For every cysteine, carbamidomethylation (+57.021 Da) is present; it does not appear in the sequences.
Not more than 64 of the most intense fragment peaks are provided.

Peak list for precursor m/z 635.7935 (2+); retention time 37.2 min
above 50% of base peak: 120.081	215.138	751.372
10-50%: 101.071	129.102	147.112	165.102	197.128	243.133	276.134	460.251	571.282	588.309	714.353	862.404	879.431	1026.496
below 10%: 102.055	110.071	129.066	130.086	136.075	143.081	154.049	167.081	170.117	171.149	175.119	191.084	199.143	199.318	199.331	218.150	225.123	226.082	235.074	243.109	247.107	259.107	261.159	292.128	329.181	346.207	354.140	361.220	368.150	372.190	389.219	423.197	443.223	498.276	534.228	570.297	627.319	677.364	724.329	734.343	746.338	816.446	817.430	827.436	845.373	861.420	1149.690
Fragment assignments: 714.353: y6+, 101.071: Q immonium, 175.119: y1+, 102.055: E immonium, 627.319: y5+, 110.071: H immonium, 498.276: y4+, 361.220: y3+, 827.436: y7+
Proposed sequence: [Gln->pyro-Glu]-QMSNLSEHVSR, probability 90%
Modifications: cyclisation to pyroglutamate on the N-terminus
Formula: C51H83N17O19S
Matched intensity: 9%
Cleavages seen: 6 of 10
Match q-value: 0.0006
Species: Schistosoma mansoni
Measured neutral mass: 1269.572 Da
Probable co-eluting peptide: EIFQYQNQAK (2+, m/z 634.82): 147.112: y1+, 218.150: y2+, 243.133: b2+, 346.207: y3+, 460.251: y4+, 588.309: y5+, 751.372: y6+, 879.431: y7+, 1026.496: y8+

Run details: Organism of origin: Schistosoma mansoni. Sample conditions: material: esophageal fragment of adult worm; time: adult, 45 days after mouse infection. Digest: trypsin. Tandem mass spectra were obtained on Q Exactive HF.